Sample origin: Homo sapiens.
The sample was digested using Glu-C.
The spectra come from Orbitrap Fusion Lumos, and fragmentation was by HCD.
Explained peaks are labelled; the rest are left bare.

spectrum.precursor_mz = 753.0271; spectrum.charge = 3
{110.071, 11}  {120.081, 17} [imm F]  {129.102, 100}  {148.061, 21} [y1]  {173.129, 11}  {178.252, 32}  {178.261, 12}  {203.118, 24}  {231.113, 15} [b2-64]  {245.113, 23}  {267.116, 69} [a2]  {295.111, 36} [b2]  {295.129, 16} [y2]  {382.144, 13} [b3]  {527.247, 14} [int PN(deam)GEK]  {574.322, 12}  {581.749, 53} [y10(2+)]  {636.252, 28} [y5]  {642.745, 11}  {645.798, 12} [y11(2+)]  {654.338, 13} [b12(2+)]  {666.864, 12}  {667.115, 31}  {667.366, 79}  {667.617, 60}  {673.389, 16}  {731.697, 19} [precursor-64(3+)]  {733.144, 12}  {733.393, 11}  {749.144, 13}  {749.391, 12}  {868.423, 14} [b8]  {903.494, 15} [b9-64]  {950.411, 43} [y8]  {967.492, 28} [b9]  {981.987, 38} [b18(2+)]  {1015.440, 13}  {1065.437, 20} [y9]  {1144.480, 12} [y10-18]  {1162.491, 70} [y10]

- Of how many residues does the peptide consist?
  The peptide has 20 residues.

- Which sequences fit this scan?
  M(ox)FSSSAKIVKPN(deam)GEKPDEFE
Confidence: firm

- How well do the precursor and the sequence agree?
  The calculated m/z is 753.0279, so the error is -1.1 ppm.